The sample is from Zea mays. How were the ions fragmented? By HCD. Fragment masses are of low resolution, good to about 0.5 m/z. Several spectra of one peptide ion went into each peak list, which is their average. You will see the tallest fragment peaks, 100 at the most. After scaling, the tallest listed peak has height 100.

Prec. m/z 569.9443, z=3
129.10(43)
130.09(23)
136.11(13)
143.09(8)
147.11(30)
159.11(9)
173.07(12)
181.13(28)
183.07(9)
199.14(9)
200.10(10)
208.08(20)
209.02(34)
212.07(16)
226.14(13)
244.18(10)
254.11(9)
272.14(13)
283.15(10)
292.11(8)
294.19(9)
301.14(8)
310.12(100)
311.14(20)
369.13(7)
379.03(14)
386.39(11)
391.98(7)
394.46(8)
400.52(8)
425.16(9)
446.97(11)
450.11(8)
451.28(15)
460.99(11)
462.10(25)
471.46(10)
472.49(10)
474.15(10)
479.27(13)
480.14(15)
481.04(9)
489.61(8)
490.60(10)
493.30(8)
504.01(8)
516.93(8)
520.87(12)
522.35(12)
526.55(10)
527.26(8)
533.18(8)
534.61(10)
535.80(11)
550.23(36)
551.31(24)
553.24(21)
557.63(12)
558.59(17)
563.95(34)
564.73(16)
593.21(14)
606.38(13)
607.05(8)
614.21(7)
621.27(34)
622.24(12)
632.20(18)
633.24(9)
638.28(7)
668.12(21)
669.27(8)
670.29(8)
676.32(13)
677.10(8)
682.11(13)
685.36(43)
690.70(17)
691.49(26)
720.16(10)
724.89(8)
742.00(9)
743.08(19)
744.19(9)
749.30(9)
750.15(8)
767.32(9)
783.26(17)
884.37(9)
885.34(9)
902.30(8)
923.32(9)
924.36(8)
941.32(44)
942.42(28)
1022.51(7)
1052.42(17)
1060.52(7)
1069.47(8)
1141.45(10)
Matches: {"QPIGTAAQGTDDKDYK": "99%"}
Chemical formula: C72H114N20O28
Explained intensity: 44%
Bond coverage: 12 of 15
Residues the ladder does not order: Q1-P2, G4-T5
Peak assignments:
y1-H2O: 129.10
imm. Y: 136.11
y1: 147.11
b2-H2O: 208.08
b2-NH3: 209.02
b2: 226.14
y2-H2O: 292.11
y2: 310.12
y3: 425.16
b5-NH3: 480.14
b11^2: 520.87
b6-H2O: 550.23
y4: 553.24
parent-H2O^3: 563.95
y11^2: 606.38
b7-H2O: 621.27
y5: 668.12
y5 M+1: 669.27
y13^2: 685.36
y14^2: 742.00
b8-H2O: 749.30
b8: 767.32
y6: 783.26
y7: 884.37
y8: 941.32
y8 M+1: 942.42
b11-H2O: 1022.51
y9: 1069.47